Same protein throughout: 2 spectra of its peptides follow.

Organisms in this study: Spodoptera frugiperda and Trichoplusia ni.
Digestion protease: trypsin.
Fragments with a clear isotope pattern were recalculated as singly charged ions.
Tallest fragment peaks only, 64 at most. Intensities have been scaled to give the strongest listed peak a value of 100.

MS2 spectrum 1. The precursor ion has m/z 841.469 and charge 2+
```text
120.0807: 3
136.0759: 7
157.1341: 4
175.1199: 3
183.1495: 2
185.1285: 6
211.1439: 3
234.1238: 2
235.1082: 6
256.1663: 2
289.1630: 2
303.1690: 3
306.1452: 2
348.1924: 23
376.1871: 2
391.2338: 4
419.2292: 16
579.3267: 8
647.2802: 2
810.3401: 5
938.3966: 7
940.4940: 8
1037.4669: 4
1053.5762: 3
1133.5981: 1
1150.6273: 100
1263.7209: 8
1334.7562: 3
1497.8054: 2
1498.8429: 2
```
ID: AIYALPLVFDQYLR
Confidence in the match: 99%
Fragment matches:
```text
120.0807: 3 Imm-F
136.0759: 7 Imm-Y
157.1341: 4 a2
175.1199: 3 y1
183.1495: 2 int LP-CO
185.1285: 6 b2
211.1439: 3 int LP
234.1238: 2 ?
235.1082: 6 int YA
256.1663: 2 ?
289.1630: 2 ?
303.1690: 3 ?
306.1452: 2 ?
348.1924: 23 b3
376.1871: 2 ?
391.2338: 4 a4
419.2292: 16 b4
579.3267: 8 y4
647.2802: 2 ?
810.3401: 5 ?
938.3966: 7 ?
940.4940: 8 y7
1037.4669: 4 ?
1053.5762: 3 y8
1133.5981: 1 y9-NH3
1150.6273: 100 y9
1263.7209: 8 y10
1334.7562: 3 y11
1497.8054: 2 y12
1498.8429: 2 ?
```

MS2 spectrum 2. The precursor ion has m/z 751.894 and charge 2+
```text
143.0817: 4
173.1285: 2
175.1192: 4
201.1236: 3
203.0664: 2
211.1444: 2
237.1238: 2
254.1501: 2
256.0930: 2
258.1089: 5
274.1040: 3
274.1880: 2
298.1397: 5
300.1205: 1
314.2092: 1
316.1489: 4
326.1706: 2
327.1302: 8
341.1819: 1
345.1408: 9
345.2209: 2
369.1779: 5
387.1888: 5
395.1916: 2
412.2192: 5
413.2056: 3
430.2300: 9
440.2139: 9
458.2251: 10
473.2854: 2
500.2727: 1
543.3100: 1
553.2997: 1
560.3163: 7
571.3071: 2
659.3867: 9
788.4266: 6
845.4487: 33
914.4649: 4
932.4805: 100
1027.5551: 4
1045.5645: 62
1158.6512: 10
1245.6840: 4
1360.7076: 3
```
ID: AADSLISGEVSQAVR
Confidence in the match: 99%
Fragment matches:
```text
143.0817: 4 b2
173.1285: 2 int SL-CO
175.1192: 4 y1
201.1236: 3 int SL
203.0664: 2 int DS
211.1444: 2 ?
237.1238: 2 ?
254.1501: 2 ?
256.0930: 2 int ADS-H2O
258.1089: 5 b3
274.1040: 3 int ADS
274.1880: 2 y2
298.1397: 5 int DSL-H2O
300.1205: 1 ?
314.2092: 1 int SLI
316.1489: 4 int DSL
326.1706: 2 ?
327.1302: 8 b4-H2O
341.1819: 1 ?
345.1408: 9 b4
345.2209: 2 y3
369.1779: 5 ?
387.1888: 5 int ADSL
395.1916: 2 ?
412.2192: 5 ?
413.2056: 3 ?
430.2300: 9 a5
440.2139: 9 b5-H2O
458.2251: 10 b5
473.2854: 2 y4
500.2727: 1 ?
543.3100: 1 ?
553.2997: 1 b6-H2O
560.3163: 7 y5
571.3071: 2 b6
659.3867: 9 y6
788.4266: 6 y7
845.4487: 33 y8
914.4649: 4 y9-H2O
932.4805: 100 y9
1027.5551: 4 y10-H2O
1045.5645: 62 y10
1158.6512: 10 y11
1245.6840: 4 y12
1360.7076: 3 y13
```

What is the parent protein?
Tubulin-specific chaperone D (LOC113500838, A0A7E5WAT0, Trichoplusia ni).

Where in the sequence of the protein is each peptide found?
AADSLISGEVSQAVR (637-651), AIYALPLVFDQYLR (717-730).

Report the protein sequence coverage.
They cover 2% of the protein, 29 of its 1201 residues.